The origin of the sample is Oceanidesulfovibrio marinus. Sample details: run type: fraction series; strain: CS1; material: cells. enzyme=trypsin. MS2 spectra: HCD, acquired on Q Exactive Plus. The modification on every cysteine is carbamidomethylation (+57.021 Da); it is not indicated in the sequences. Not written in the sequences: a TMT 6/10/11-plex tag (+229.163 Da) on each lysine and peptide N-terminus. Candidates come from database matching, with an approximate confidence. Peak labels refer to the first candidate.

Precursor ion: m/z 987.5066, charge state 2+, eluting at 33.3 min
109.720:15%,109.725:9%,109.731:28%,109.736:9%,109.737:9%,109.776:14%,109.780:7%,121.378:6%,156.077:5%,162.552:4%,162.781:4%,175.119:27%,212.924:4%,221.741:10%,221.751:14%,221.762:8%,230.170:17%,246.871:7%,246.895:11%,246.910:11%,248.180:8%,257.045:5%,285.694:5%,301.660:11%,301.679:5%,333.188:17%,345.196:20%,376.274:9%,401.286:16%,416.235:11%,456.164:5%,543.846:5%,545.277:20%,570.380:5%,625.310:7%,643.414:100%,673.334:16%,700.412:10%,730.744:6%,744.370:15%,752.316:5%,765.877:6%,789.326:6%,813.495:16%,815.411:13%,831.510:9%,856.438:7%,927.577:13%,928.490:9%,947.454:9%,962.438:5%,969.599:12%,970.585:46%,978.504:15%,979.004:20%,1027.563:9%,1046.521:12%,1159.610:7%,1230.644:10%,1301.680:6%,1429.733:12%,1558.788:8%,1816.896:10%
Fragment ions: {"175.119": "y1 +R", "333.188": "y3 +AS", "947.454": "y9", "1046.521": "y10 +V", "1159.610": "y11 +L", "1230.644": "y12 +A", "1301.680": "y13 +A", "1429.733": "y15 +GA", "1558.788": "y16 +E", "345.196": "b1 +D", "416.235": "b2 +A", "545.277": "b3 +E", "673.334": "b5 +GA", "744.370": "b6 +A", "815.411": "b7 +A", "928.490": "b8 +L", "1027.563": "b9 +V", "978.504": "precursor-H2O²⁺", "979.004": "precursor-NH3²⁺", "230.170": "cleaved tag"}
Possible peptides:
1. DAEGAAALVQNTAAEASR 0.99
Mods: only the fixed ones; Theoretical neutral mass: 1973.0017 Da; Precursor mass error: -1.5 ppm; Matched intensity: 35%; Bond coverage: 10 of 17; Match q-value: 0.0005; Neutral mass: 1972.999 Da